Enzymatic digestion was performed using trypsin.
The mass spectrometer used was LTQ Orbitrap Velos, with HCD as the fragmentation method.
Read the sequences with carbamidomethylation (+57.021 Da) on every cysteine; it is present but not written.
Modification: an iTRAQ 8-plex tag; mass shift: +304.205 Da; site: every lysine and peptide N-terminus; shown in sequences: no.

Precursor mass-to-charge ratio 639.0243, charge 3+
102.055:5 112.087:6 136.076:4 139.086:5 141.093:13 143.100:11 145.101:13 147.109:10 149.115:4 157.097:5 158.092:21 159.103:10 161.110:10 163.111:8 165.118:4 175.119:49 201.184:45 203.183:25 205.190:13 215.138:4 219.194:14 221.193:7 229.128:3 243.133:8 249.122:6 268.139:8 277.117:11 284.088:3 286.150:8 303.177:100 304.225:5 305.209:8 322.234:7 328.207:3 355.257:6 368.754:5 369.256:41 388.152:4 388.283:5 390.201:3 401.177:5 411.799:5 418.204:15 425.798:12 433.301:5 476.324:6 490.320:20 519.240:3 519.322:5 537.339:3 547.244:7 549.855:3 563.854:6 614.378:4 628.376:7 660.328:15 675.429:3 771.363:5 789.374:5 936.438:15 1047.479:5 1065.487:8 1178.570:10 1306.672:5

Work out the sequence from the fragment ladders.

With a charge of 3+, the precursor at m/z 639.0243 amounts to 1914.051 Da as a neutral molecule.

y series, C-terminal end first, starting from the mass of water plus a proton (19.018):
y1 175.119: +156.101 = R
y(n) 303.177: +128.058 = tentatively Q, or A + G, order unknown
y(n) 418.204: +115.027 = D
y(n) 547.244: +129.040 = E
y(n) 660.328: +113.084 = L/I
y(n) 789.374: +129.046 = E
y(n) 936.438: +147.064 = F
y(n) 1065.487: +129.049 = E
y(n) 1178.570: +113.083 = L/I
From the end of the y ladder to the whole peptide (MH+): 736.49 = K(+304.21) with the terminal +304.21

These singly charged ions give only part of the sequence: KLEFELED[128.058 Da]R. Mass does not tell L from I, so L stands for either.

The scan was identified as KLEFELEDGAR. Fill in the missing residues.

The gap of 128.058 is GA, calculated 128.059.
Total: 1914.067 Da calculated, 1914.051 Da from the precursor.

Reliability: very likely, 90%
Interpreted peaks:
175.12,y1
303.18,y3
418.20,y4
547.24,y5
660.33,y6
789.37,y7
936.44,y8
1065.49,y9
1178.57,y10
369.26,b1++
425.80,b2++
490.32,b3++
563.85,b4++
628.38,b5++
158.09,y1-NH3
229.13,y2-NH3
286.15,y3-NH3
401.18,y4-NH3
771.36,y7-H2O
1047.48,y9-H2O
215.14,internal LE-CO
243.13,internal LE
249.12,internal EF-CO
277.12,internal EF
390.20,internal LEF
519.24,internal LEFE
102.06,immonium E
112.09,immonium R-NH3
305.21,intact tag